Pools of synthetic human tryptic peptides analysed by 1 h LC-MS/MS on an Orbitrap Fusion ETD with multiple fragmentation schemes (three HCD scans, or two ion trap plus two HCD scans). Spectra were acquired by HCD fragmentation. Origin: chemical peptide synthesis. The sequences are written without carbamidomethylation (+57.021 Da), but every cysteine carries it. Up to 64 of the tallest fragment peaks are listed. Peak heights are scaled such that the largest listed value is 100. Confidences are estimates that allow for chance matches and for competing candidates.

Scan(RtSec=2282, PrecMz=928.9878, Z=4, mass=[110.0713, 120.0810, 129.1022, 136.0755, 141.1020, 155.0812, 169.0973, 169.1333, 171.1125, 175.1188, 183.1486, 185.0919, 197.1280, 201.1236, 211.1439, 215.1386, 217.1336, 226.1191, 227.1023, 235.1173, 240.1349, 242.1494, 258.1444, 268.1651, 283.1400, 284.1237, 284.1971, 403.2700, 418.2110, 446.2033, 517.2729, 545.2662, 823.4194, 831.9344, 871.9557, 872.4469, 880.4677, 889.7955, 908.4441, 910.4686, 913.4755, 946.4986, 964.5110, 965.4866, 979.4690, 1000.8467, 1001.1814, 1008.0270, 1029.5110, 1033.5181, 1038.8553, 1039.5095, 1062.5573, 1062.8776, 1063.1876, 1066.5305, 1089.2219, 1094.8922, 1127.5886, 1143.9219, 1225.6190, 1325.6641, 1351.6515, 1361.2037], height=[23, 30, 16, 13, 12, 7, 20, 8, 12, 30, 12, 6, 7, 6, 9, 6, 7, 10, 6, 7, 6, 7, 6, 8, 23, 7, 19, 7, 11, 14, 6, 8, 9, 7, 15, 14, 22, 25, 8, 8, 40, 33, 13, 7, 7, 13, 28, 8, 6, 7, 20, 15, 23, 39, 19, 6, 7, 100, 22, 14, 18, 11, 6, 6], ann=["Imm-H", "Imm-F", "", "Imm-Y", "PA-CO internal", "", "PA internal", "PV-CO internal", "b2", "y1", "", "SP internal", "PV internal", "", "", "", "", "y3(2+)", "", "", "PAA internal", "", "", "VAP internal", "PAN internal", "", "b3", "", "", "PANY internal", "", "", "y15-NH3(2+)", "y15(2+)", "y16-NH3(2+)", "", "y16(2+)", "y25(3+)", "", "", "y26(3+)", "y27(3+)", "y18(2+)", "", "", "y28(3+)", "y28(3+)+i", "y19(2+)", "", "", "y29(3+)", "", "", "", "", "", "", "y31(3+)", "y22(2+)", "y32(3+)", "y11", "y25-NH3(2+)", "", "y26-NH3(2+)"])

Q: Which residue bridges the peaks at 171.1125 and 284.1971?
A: The gap comes to 113.0846. The residue that fits is leucine or isoleucine (L/I), residue mass 113.0841.

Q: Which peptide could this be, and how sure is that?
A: LGIFPANYVAPCRPAASPAPPPSRPSSPVHVAFER
Reliability: 0.99

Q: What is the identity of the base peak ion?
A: m/z: 1094.8922 | Ion: y31(3+) | Description: the last 31 residues (PANYVAPCRPAASPAPPPSRPSSPVHVAFER), charge 3+

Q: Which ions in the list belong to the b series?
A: b2 and b3.

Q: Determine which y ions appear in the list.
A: y1, y3, y11, y15, y16, y18, y19, y22, y25, y26, y27, y28, y29, y31 and y32.

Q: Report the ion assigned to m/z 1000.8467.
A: m/z 1000.8467 is identified as y28(3+), representing the last 28 residues (YVAPCRPAASPAPPPSRPSSPVHVAFER), charge 3+.